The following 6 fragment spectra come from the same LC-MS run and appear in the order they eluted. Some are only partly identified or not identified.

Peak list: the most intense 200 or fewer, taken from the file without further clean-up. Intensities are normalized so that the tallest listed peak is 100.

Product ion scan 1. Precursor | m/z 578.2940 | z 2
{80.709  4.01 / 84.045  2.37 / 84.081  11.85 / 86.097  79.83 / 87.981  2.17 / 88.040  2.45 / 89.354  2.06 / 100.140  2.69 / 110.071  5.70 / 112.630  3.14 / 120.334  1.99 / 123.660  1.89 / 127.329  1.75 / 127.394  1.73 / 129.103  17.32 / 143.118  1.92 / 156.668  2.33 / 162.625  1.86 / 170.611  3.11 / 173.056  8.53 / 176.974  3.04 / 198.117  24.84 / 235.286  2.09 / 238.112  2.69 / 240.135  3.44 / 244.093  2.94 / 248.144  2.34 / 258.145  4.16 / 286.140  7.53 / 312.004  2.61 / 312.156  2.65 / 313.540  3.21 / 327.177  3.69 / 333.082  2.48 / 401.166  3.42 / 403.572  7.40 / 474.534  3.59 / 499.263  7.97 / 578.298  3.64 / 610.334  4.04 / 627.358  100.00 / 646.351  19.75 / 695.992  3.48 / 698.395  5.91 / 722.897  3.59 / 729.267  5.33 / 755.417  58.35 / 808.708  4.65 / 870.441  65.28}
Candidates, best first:
  DGIDGAPGRP[+15.9949]GK: 0.20
  DGIDGAP[+15.9949]GRPGK: 0.20
Assignments for the leading candidate:
y6 627.358
y7 698.395
y8 755.417
y9 870.441
b2 173.056
b3 286.140
b4 401.166
y1-H2O 129.103
y6-NH3 610.334
a1 88.040
a3 258.145
internal DGA 244.093
internal GRP[+15.9949] 327.177
Imm-K-NH3 84.081
Imm-L/I 86.097

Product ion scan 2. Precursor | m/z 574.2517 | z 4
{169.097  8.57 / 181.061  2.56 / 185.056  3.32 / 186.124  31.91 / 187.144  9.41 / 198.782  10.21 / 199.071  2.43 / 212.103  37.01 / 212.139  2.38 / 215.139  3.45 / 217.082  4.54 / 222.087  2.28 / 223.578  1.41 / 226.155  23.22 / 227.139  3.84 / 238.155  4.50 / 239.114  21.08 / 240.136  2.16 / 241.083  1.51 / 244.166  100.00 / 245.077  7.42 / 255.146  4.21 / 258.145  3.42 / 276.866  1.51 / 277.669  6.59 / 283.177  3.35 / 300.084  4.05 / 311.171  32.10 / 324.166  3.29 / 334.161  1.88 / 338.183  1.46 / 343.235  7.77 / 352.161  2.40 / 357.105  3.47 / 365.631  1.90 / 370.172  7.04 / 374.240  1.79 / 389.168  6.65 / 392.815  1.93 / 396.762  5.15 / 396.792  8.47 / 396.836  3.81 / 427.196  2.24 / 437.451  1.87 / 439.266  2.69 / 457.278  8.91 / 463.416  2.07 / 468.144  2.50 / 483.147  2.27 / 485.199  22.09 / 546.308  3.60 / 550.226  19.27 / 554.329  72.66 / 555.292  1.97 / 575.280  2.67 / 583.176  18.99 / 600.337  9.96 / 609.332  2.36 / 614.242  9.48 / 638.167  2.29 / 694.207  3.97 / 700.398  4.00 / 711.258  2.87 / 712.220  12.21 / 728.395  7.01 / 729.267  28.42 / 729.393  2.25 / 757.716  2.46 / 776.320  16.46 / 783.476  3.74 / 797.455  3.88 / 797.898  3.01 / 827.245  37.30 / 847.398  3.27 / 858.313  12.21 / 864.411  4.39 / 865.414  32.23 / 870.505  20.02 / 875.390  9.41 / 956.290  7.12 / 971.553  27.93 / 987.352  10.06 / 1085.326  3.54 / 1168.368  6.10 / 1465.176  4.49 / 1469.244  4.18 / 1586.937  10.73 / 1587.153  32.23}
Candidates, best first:
  KGS[+79.9663]DDEDEETHTSTKPNVPK: 0.98
Calculated mass: 2292.9747 Da
Mass error: +1.3 ppm
Bonds covered: 13 of 19
Residues whose order the peaks leave open: K1-G2, S3-D5, T10-H11, T14-K15, P19-K20
Assignments:
y2 244.166
y3 343.235
y4 457.278
y5 554.329
y5++ 277.669
y7 783.476
y8 870.505
y9 971.553
b2 186.124
b5 583.176
b6 712.220
b7 827.245
b8 956.290
b9 1085.326
y2-H2O 226.155
y2-NH3 227.139
y4-H2O 439.266
y15-H2O++ 847.398
b2-NH3 169.097
b3-H3PO4 255.146
b4-H3PO4 370.172
b5-H3PO4 485.199
b6-H3PO4 614.242
b6-H2O 694.207
b7-H3PO4 729.267
b8-H3PO4 858.313
b9-H3PO4 987.352
b10-H2O 1168.368
internal PN 212.103
internal DE-CO 217.082
internal TH 239.114
internal DE 245.077
internal PNV 311.171
internal THTS 427.196

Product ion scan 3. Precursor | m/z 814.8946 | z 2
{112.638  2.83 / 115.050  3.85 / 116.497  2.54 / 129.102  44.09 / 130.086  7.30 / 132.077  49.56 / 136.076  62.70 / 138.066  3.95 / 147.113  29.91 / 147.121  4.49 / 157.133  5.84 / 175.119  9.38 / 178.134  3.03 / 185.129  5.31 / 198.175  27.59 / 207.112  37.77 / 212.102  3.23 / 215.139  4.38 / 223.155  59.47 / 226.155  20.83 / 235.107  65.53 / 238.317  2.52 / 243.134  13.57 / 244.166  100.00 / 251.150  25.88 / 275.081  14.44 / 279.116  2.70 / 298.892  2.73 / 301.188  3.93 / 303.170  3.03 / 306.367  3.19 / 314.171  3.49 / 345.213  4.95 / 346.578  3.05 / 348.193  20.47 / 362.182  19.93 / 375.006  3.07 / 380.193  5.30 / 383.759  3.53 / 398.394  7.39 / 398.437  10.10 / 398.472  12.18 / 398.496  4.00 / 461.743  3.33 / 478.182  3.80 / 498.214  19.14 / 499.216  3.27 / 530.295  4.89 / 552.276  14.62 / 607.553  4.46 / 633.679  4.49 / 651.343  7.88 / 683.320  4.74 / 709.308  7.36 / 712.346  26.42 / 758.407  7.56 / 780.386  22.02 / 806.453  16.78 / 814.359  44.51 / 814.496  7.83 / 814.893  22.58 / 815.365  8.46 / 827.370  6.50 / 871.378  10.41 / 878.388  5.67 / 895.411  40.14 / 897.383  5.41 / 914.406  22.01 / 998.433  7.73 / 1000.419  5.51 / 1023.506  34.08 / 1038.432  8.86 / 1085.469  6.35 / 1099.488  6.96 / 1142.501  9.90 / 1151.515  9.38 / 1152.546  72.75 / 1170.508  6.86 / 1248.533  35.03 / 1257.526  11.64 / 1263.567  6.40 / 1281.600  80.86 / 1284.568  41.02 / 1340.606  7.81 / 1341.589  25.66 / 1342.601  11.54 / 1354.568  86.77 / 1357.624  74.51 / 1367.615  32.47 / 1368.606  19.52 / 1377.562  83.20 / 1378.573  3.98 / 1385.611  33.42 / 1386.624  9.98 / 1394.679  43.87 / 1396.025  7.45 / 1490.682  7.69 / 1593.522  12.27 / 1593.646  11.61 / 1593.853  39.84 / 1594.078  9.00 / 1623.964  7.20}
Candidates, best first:
  YALEEKDEVANTPK and a sodium ion in place of a proton (+21.982 Da), position not fixed by the fragments: 0.90
Assignments:
y1 147.113
y2 244.166
y3 345.213
y5 530.295
y7 758.407
y8 895.411
y9 1023.506
y10 1152.546
y11 1281.600
y12 1394.679
b2 235.107
b3 348.193
b7 871.378
b8 1000.419
b9 1099.488
b11 1284.568
b12 1385.611
y1-H2O 129.102
y1-NH3 130.086
y2-H2O 226.155
y8-NH3 878.388
y11-H2O 1263.567
b12-H2O 1367.615
a2 207.112
a12 1357.624
precursor++ 814.893
internal AL-CO 157.133
internal AL 185.129
internal LE-CO 215.139
internal LE 243.134
internal ALE 314.171
Imm-Y 136.076
b12-H2O M+1 1368.606
b12 M+1 1386.624

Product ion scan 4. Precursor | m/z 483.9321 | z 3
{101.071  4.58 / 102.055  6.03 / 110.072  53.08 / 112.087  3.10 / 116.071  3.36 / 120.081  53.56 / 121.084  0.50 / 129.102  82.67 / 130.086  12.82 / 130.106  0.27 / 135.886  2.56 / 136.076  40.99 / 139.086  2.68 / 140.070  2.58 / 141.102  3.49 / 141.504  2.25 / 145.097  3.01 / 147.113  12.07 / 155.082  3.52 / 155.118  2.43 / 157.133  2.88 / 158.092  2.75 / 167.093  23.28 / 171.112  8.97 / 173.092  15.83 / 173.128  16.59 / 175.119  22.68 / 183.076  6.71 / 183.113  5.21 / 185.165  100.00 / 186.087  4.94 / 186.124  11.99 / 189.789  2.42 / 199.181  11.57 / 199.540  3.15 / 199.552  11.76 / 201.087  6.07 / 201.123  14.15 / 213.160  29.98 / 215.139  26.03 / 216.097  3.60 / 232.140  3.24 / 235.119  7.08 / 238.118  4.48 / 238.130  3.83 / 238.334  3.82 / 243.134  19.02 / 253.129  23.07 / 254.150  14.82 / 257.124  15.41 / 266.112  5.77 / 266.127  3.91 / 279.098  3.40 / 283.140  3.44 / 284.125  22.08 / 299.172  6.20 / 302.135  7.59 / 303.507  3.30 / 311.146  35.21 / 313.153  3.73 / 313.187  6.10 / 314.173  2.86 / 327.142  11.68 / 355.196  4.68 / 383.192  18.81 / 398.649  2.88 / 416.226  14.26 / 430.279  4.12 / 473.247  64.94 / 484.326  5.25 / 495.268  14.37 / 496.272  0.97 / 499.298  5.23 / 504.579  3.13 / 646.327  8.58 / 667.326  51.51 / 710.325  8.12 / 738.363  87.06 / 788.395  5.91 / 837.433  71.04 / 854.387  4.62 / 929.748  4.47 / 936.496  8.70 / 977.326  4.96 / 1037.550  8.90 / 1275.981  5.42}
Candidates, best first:
  VLEATVVAH[+57.0215]GPGSR: 0.90
Calculated mass: 1448.7736 Da
Mass error: +0.6 ppm
Bonds covered: 9 of 13
Protein match: 10 kDa heat shock protein, mitochondrial (G4VML2)
Residues whose order the peaks leave open: V1-L2, E3-A4, P11-S13
Assignments:
y1 175.119
y4 416.226
y5 473.247
y6 667.326
y7 738.363
y8 837.433
y9 936.496
y10 1037.550
b2 213.160
y1-NH3 158.092
a2 185.165
internal AT-CO 145.097
internal GP 155.082
internal VA 171.112
internal AT 173.092
internal TV-CO 173.128
internal EA-H2O 183.076
internal TV-H2O 183.113
internal EA 201.087
internal TV 201.123
internal LE-CO 215.139
internal AH[+57.0215]-CO 238.130
internal LE 243.134
internal AH[+57.0215] 266.127
internal EAT-H2O 284.125
internal EAT 302.135
internal LEA 314.173
Imm-E 102.055
Imm-H 110.072
Imm-R-NH3 112.087

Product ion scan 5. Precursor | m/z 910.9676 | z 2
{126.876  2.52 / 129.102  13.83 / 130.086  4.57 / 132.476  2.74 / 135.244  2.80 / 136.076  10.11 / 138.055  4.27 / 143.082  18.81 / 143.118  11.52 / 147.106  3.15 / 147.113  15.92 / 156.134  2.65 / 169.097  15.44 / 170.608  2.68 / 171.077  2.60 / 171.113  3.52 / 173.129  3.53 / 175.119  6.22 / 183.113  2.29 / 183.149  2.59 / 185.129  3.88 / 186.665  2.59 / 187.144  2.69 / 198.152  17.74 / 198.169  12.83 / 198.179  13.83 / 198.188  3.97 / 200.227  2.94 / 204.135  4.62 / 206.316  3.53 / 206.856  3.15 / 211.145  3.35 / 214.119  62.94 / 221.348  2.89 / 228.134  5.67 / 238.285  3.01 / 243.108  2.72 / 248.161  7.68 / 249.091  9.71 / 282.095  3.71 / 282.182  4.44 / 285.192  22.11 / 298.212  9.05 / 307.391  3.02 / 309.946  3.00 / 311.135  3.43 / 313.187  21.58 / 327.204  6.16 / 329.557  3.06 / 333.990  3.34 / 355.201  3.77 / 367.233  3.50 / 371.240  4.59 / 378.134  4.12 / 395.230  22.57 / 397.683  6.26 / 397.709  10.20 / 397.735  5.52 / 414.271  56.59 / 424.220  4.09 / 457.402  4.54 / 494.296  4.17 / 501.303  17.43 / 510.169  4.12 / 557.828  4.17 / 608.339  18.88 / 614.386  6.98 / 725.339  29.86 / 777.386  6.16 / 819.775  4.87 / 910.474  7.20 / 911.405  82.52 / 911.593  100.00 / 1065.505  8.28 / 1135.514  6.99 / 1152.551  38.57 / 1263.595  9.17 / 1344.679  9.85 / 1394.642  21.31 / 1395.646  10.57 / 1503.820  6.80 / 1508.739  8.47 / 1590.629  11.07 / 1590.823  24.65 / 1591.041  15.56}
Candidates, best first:
  AAAVLNQSDDNLNVFTK as its M+1 isotope: 0.99
Calculated mass: 1818.9112 Da
Bonds covered: 10 of 16
Protein match: Putative nuclear pore complex protein nup155 (A0A3Q0KSJ9)
Residues whose order the peaks leave open: N6-Q7, S8-L12
Assignments:
y1 147.113
y2 248.161
y3 395.230
y4 494.296
y5 608.339
y10 1152.551
y12 1394.642
b2 143.082
b3 214.119
b4 313.187
y1-H2O 129.102
y1-NH3 130.086
y10-NH3 1135.514
y11-NH3 1263.595
a4 285.192
internal VLN 327.204
y12 M+1 1395.646

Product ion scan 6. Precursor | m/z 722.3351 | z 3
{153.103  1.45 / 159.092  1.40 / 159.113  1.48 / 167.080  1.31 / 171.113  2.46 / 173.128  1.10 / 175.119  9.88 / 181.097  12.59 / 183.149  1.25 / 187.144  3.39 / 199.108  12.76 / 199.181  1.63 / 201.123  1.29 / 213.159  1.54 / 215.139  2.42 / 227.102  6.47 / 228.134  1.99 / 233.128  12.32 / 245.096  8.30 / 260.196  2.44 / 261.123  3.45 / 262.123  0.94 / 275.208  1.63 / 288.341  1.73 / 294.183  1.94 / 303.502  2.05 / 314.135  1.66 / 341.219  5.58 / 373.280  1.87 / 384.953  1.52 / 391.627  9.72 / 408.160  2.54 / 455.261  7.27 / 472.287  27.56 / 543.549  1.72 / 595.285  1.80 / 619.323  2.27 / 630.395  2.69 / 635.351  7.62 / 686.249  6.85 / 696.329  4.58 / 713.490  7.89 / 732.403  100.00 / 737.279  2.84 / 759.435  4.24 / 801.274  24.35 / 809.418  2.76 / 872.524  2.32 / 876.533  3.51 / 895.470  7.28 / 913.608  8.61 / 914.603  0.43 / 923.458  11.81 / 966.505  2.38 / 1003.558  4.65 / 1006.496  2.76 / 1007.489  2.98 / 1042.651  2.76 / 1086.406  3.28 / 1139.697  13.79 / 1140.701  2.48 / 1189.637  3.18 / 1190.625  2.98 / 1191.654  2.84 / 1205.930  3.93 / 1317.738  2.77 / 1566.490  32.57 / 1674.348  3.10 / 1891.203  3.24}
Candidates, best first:
  N[+0.9840]GIPM[+15.9949]YYDDLAYPYPSIR: 0.90
Calculated mass: 2163.9823 Da
Mass error: +0.5 ppm
Bonds covered: 7 of 17
Protein match: Cytochrome-c oxidase (G4VS06)
Residues whose order the peaks leave open: N1-D9, P15-I17
Assignments:
y1 175.119
y4 472.287
y5 635.351
y6 732.403
y7 895.470
y8 966.505
b9 1086.406
y4-NH3 455.261
y4-NH3++ 228.134
internal PM[+15.9949]Y 408.160
internal PM[+15.9949]YYD 686.249
internal PM[+15.9949]YYDD 801.274

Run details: The sample originates from Schistosoma mansoni. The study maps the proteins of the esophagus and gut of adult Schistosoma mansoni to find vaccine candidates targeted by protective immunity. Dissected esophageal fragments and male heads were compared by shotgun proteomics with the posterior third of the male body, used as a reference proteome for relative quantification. Experimental condition: material: esophageal fragment; time: adult, 45 days after mouse infection. The enzyme used for digestion was trypsin.